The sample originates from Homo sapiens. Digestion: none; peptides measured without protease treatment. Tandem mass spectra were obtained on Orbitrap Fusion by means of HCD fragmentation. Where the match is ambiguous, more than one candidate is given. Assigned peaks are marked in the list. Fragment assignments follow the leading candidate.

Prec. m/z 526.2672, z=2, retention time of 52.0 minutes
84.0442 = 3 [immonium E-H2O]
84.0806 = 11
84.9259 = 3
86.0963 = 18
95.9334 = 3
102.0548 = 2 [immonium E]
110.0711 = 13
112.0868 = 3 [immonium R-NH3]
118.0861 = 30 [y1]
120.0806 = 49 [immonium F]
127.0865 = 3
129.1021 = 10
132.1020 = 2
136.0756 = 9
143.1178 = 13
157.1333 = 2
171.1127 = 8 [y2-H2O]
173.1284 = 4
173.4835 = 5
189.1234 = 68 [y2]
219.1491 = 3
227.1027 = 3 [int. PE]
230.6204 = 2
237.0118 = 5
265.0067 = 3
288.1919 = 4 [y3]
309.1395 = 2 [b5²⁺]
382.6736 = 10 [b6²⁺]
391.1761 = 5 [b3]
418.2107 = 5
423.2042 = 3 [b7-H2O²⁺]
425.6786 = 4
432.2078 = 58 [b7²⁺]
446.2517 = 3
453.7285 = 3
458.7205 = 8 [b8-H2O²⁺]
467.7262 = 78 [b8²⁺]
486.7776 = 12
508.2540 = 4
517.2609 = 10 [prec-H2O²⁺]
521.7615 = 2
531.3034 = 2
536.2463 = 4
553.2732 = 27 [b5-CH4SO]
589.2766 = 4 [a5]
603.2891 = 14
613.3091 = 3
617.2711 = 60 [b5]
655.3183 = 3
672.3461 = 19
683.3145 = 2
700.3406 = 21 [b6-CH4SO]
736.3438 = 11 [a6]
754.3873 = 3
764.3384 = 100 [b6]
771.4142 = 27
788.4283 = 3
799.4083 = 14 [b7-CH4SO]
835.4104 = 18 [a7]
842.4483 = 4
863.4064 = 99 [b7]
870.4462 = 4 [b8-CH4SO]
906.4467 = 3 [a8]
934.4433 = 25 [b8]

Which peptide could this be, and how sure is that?
RM[+15.9949]SPEFVAV, near certain

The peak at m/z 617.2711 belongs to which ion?
Ion: b5. m/z: 617.2711. Corresponds to the first 5 residues (RMSPE), charge 1+.

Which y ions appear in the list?
y1, y2 and y3.